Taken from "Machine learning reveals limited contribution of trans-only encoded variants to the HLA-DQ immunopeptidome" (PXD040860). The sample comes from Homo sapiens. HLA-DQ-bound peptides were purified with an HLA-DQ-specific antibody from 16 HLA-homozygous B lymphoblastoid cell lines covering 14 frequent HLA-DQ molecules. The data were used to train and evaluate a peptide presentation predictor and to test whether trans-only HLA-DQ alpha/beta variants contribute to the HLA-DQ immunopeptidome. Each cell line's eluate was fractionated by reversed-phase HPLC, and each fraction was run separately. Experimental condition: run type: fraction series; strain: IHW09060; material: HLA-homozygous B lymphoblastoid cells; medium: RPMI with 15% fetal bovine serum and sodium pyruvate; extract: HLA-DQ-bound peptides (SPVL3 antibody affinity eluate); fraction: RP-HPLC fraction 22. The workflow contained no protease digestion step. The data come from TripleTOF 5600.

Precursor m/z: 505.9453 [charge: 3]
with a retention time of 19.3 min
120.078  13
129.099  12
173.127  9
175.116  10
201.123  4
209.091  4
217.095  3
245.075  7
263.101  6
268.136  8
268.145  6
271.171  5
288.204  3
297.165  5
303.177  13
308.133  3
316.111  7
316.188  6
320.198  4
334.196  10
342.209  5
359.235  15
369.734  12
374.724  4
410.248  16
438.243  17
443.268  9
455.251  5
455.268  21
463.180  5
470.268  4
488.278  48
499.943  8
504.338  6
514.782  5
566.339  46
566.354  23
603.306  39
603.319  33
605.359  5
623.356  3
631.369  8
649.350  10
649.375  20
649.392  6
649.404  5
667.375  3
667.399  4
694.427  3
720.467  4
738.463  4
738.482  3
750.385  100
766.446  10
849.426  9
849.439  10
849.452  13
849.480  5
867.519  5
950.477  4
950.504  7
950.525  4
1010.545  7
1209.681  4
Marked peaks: y(1) +R (175.116), y(2) +I (288.204), y(3) +A (359.235), y(4) +E (488.278), y(5) +D (603.306), y(6) +F (750.385), y(7) +V (849.452), y(8) +T (950.504), b(2) +[Gln->pyro-Glu]-QR (268.136), b(4) +GL (438.243), b(5) +K (566.339), b(6) +T (667.399), b(6)++ (334.196), b(7) +V (766.446), b(9)++ +FD (514.782), y(2)-NH3 (271.171), y(3)-NH3 (342.209), y(4)-H2O (470.268), b(3)-NH3 (308.133), b(6)-H2O (649.375), b(7)-H2O++ (374.724), b(9)-H2O (1010.545), a(3) (297.165), a(4) (410.248), a(7) (738.463), p-H2O+++ (499.943), internal-TV-CO (173.127), internal-TV (201.123), internal-DE (245.075), internal-FD (263.101), internal-DEA (316.111), internal-FDEA (463.180), immonium F (120.078)
Ranking:
1. [Gln->pyro-Glu]-QRGLKTVFDEAIR (firm, 99%)
PTMs: cyclisation to pyroglutamate on the N-terminus | Monoisotopic mass: 1514.8205 Da | Error: -4.3 ppm | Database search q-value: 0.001 | Precursor neutral mass: 1514.814 Da